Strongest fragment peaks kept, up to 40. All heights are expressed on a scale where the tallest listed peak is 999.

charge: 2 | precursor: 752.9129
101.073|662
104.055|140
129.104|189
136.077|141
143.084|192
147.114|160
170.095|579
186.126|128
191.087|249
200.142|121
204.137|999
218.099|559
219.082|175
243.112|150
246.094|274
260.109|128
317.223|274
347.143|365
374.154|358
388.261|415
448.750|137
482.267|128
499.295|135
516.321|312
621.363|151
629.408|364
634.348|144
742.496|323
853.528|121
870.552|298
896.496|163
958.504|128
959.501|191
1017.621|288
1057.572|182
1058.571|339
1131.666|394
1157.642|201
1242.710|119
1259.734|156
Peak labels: {"101.073": "imm(Q)", "104.055": "imm(M)", "129.104": "y1-18", "147.114": "y1", "186.126": "y2-18", "204.137": "y2", "218.099": "a2", "243.112": "int. QN", "246.094": "b2", "260.109": "int. MQ", "317.223": "y3", "374.154": "b3", "388.261": "y4", "499.295": "y5-17", "516.321": "y5", "629.408": "y6", "742.496": "y7", "853.528": "y8-17", "870.552": "y8", "1017.621": "y9", "1131.666": "y10", "1242.710": "y11-17", "1259.734": "y11"}
Leading candidate: NMQNFQLLQAIGK 0.99
Mods: none | Chemical formula: C66H109N19O19S | Error: +16.2 ppm | Matched intensity: 66% | Bonds covered: 11 of 12 | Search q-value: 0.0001 | From protein: 3-deoxy-7-phosphoheptulonate synthase (aroF, A0AAW9JVY2) | Protein's organism: Carnobacterium maltaromaticum | Measured neutral mass: 1503.811 Da | Stretches of unproven order: N1-M2
Probably co-isolated: SMQVVDTFITAYK, 2+, precursor 751.89. Ions: b2 219.082, b3 347.143, y4 482.267, y8 958.504, y9 1057.572

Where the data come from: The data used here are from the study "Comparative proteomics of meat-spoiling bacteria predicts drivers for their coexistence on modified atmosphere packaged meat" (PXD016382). Sample conditions: material: bacterial cells; medium: meat simulation medium; time: exponential growth phase. The protease used was trypsin. The fragmentation method was HCD, and the measurements were made on Q Exactive HF-X.